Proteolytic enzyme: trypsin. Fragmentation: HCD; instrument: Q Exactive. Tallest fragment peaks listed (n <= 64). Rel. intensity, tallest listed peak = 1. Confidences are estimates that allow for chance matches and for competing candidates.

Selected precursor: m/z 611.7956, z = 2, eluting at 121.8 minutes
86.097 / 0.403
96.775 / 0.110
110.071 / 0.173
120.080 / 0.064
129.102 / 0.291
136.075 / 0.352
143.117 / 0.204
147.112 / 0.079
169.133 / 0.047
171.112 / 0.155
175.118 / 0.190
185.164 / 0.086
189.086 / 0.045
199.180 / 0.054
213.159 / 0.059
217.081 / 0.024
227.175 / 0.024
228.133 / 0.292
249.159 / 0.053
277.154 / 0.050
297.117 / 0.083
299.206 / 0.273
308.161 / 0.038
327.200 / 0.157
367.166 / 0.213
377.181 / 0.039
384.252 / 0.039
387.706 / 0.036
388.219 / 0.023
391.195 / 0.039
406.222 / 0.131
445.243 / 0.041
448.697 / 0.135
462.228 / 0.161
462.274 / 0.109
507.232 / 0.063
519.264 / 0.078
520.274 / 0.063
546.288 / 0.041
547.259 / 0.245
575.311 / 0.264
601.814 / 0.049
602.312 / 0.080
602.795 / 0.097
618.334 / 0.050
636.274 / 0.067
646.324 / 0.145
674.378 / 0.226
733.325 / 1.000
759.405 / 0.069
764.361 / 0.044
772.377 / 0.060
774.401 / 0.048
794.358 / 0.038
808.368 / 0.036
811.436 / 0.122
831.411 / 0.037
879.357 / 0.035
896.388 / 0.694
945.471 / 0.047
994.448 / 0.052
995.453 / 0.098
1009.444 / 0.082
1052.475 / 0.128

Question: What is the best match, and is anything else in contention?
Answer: GLGVYPENM(ox)AR 99%

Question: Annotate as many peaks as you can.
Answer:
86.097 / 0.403 immonium L/I
96.775 / 0.110 unassigned
110.071 / 0.173 unassigned
120.080 / 0.064 unassigned
129.102 / 0.291 unassigned
136.075 / 0.352 immonium Y
143.117 / 0.204 a2
147.112 / 0.079 unassigned
169.133 / 0.047 unassigned
171.112 / 0.155 b2
175.118 / 0.190 y1
185.164 / 0.086 unassigned
189.086 / 0.045 unassigned
199.180 / 0.054 unassigned
213.159 / 0.059 unassigned
217.081 / 0.024 unassigned
227.175 / 0.024 unassigned
228.133 / 0.292 b3
249.159 / 0.053 unassigned
277.154 / 0.050 unassigned
297.117 / 0.083 unassigned
299.206 / 0.273 a4
308.161 / 0.038 unassigned
327.200 / 0.157 b4
367.166 / 0.213 y6^2+
377.181 / 0.039 unassigned
384.252 / 0.039 unassigned
387.706 / 0.036 unassigned
388.219 / 0.023 unassigned
391.195 / 0.039 unassigned
406.222 / 0.131 unassigned
445.243 / 0.041 unassigned
448.697 / 0.135 y7^2+
462.228 / 0.161 unassigned
462.274 / 0.109 unassigned
507.232 / 0.063 y4
519.264 / 0.078 unassigned
520.274 / 0.063 unassigned
546.288 / 0.041 unassigned
547.259 / 0.245 unassigned
575.311 / 0.264 unassigned
601.814 / 0.049 unassigned
602.312 / 0.080 unassigned
602.795 / 0.097 unassigned
618.334 / 0.050 unassigned
636.274 / 0.067 y5
646.324 / 0.145 unassigned
674.378 / 0.226 unassigned
733.325 / 1.000 y6
759.405 / 0.069 unassigned
764.361 / 0.044 unassigned
772.377 / 0.060 unassigned
774.401 / 0.048 unassigned
794.358 / 0.038 unassigned
808.368 / 0.036 unassigned
811.436 / 0.122 unassigned
831.411 / 0.037 unassigned
879.357 / 0.035 y7-17
896.388 / 0.694 y7
945.471 / 0.047 unassigned
994.448 / 0.052 unassigned
995.453 / 0.098 y8
1009.444 / 0.082 unassigned
1052.475 / 0.128 y9

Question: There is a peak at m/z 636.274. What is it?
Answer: m/z 636.274, ion y5, the last 5 residues (ENMAR), charge 1+.